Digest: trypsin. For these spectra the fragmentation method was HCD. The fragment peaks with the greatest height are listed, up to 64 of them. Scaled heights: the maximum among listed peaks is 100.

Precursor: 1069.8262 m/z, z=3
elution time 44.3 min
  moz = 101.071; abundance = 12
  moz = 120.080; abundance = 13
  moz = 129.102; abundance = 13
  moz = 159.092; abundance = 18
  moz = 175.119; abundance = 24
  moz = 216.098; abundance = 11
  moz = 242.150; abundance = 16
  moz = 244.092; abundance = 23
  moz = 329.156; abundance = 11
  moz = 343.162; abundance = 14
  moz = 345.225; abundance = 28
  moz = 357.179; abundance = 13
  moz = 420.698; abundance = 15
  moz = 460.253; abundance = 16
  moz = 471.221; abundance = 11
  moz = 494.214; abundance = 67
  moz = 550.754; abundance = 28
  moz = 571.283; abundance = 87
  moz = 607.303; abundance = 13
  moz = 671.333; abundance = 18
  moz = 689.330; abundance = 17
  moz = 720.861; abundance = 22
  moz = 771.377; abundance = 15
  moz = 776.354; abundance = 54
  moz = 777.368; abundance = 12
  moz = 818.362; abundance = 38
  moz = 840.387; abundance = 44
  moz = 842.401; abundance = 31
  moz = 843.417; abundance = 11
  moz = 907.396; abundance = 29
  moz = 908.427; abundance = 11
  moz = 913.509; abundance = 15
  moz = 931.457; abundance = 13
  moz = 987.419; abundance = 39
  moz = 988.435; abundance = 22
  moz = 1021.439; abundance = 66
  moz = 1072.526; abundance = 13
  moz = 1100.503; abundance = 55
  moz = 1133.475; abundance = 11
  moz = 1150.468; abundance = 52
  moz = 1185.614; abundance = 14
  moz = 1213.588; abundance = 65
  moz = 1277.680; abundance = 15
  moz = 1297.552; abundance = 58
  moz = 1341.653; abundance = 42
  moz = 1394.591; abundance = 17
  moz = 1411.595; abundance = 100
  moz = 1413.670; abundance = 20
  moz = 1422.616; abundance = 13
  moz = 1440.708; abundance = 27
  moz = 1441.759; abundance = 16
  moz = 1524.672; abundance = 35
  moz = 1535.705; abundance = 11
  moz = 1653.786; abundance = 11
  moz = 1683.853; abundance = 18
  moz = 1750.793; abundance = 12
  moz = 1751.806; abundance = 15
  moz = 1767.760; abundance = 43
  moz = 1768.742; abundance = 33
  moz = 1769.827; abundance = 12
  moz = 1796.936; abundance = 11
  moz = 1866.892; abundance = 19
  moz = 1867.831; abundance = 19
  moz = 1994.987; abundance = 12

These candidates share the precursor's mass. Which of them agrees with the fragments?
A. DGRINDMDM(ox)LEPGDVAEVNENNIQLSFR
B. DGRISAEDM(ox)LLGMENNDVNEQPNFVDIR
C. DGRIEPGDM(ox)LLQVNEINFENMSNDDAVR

Choose C, DGRIEPGDM(ox)LLQVNEINFENMSNDDAVR. The counts of b and y ions that match are 4 for A, 2 for B and 27 for C.

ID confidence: high, 99%
Fragment matches:
- y_1, 175.12
- y_3, 345.23
- y_4, 460.25
- y_6, 689.33
- y_7, 776.35
- y_8, 907.40
- y_9, 1021.44
- y_10, 1150.47
- y_11, 1297.55
- y_12, 1411.60
- y_13, 1524.67
- y_15, 1767.76
- b_3, 329.16
- b_5, 571.28
- b_8, 840.39
- b_8^2, 420.70
- b_9, 987.42
- b_9^2, 494.21
- b_10, 1100.50
- b_10^2, 550.75
- b_11, 1213.59
- b_11^2, 607.30
- b_12, 1341.65
- b_12^2, 671.33
- b_13, 1440.71
- b_13^2, 720.86
- b_15^2, 842.40
- y_14-H2O^2, 818.36
- internal-NE-CO, 216.10
- internal-LQ, 242.15
- internal-NE, 244.09
- internal-VNE, 343.16
- internal-NEI, 357.18
- internal-QVNE, 471.22
- Imm-Q, 101.07
- Imm-F, 120.08